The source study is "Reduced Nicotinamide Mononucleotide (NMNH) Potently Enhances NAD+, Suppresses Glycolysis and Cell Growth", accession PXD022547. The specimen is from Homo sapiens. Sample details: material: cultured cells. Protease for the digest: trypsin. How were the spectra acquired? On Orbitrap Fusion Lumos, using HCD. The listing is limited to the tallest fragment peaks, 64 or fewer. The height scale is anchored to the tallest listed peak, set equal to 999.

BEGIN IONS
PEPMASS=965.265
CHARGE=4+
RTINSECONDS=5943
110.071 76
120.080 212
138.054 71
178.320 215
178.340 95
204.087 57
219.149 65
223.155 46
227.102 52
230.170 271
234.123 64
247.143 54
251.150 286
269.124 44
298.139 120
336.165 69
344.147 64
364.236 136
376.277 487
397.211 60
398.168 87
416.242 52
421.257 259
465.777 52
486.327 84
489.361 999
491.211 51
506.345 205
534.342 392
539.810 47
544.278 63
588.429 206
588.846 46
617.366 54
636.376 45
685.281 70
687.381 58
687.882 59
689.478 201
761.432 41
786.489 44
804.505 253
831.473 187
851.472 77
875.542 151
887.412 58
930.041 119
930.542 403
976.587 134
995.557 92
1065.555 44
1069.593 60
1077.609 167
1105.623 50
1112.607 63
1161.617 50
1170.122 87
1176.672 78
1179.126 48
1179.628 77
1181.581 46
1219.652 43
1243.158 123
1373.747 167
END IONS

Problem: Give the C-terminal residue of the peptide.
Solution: It is lysine (K).

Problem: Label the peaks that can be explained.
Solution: {"y1+": 376.28, "y2+": 489.36, "y3+": 588.43, "y4+": 689.48, "y5+": 804.51, "y6+": 875.54, "y7+": 976.59, "y8+": 1105.62, "y11+": 1373.75, "y11++": 687.38, "y13++": 930.04, "y14++": 995.56, "y16++": 1112.61, "y17++": 1170.12, "b2+": 251.15, "b3+": 364.24, "b4+": 421.26, "b5+": 534.34, "b8+": 831.47, "b8++": 416.24, "b9+": 930.54, "b9++": 465.78, "b10+": 1077.61, "b11+": 1176.67, "b11++": 588.85, "b19++": 1179.13, "b20++": 1243.16, "y5-H2O+": 786.49, "a2+": 223.16, "a5+": 506.35, "int. VF-CO": 219.15, "int. PE": 227.10, "int. VF": 247.14, "int. PGN": 269.12, "int. PEA": 298.14, "int. VED": 344.15, "int. GIPE": 397.21, "int. PGNE": 398.17, "int. K(tmt)Q": 486.33, "int. PEAVF": 544.28, "int. MK(tmt)Q": 617.37, "int. FMK(tmt)": 636.38, "imm H": 110.07, "imm F": 120.08, "cleaved tag": 230.17, "y11++ isotope": 687.88, "b19++ isotope": 1179.63}

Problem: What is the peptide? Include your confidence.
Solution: LHLGIPEAVFVEDVDSFMK(tmt)QPGNETADTVLK(tmt)
Conf.: 99%

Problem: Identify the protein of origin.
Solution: Prefoldin subunit 3 (VBP1, P61758), residues 21 to 51.